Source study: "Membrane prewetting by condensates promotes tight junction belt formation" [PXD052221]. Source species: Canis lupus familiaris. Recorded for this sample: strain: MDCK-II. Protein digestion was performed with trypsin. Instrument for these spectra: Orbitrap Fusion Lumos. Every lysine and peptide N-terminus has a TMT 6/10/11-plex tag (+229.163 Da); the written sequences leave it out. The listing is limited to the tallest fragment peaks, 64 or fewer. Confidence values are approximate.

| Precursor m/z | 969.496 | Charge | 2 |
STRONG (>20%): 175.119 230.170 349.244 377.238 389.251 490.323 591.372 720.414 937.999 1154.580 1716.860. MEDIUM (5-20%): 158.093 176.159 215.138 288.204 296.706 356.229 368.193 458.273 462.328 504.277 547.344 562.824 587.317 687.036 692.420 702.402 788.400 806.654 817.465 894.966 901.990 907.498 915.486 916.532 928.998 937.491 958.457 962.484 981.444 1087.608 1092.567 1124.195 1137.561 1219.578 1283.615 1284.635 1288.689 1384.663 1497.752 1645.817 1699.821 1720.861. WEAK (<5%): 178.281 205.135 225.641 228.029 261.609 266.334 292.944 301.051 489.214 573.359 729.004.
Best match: FITEPVGNAEM[+15.9949]DTLR 99%
Mods: oxidation on M11
Elemental formula: C81[13C]4H137N20[15N]O28S
Protein: Cingulin (CGN, A7YH32)
Order taken from the database: G7-N8, A9-M11
Peaks accounted for: 158.093 -> y1-NH3, 175.119 -> y1, 230.170 -> tag ion, 288.204 -> y2, 349.244 -> a1, 368.193 -> internal-PVGN, 377.238 -> b1, 389.251 -> y3, 462.328 -> a2, 490.323 -> b2, 504.277 -> y4, 573.359 -> b3-H2O, 587.317 -> y5-CH4SO, 591.372 -> b3, 692.420 -> a4, 702.402 -> b4-H2O, 720.414 -> b4, 817.465 -> b5, 916.532 -> b6, 937.491 -> p-CH4SO++, 958.457 -> y9-CH4SO, 1087.608 -> b8, 1154.580 -> y11-CH4SO, 1283.615 -> y12-CH4SO, 1384.663 -> y13-CH4SO, 1497.752 -> y14-CH4SO